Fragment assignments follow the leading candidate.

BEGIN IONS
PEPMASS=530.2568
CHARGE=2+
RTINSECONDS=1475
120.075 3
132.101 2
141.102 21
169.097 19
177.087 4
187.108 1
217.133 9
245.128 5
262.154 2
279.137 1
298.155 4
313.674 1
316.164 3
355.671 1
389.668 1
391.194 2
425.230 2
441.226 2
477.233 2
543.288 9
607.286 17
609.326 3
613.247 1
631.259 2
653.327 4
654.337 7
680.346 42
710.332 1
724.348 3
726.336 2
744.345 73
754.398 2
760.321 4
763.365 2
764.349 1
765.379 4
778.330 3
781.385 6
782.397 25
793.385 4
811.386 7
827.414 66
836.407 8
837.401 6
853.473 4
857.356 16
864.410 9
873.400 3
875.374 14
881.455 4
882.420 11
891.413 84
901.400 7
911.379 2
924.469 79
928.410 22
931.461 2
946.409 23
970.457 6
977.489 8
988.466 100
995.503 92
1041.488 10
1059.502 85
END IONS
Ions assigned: 132.101 -> y1, 279.137 -> y2, 607.286 -> y5, 744.345 -> y6, 891.413 -> y7, 988.466 -> y8, 169.097 -> b2, 316.164 -> b3, 609.326 -> b5, 724.348 -> b6, 391.194 -> b7++, 928.410 -> b8, 543.288 -> y5-CH4SO, 680.346 -> y6-CH4SO, 726.336 -> y6-H2O, 827.414 -> y7-CH4SO, 873.400 -> y7-H2O, 924.469 -> y8-CH4SO, 970.457 -> y8-H2O, 298.155 -> b3-H2O, 763.365 -> b7-H2O, 764.349 -> b7-NH3, 864.410 -> b8-CH4SO, 911.379 -> b8-NH3, 141.102 -> a2, 1059.502 -> prec, 710.332 -> internal PFHRDG
Match: APFHRDGM[Oxidation]L
Posterior probability: 99%
Modified residues: oxidation on M8
Chemical formula: C46H70N14O13S
Calculated mass: 1058.4967 Da
Mass error: +2.2 ppm
Bond coverage: 8 of 8
Source protein: Partner and localizer of BRCA2 (PALB2, Q86YC2)
Taxon: Homo sapiens

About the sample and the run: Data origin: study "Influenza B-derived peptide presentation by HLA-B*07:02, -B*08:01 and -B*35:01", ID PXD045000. The sample was prepared from Homo sapiens. Recorded for this sample: strain: C1R.B*07:02; material: B-lymphoblastoid cells; genotype: transfected with HLA-B*07:02; treatment: uninfected; extract: HLA class I peptides immunopurified with W6/32 antibody; fraction: pool 6. No protease was added before measurement. The instrument was Q Exactive.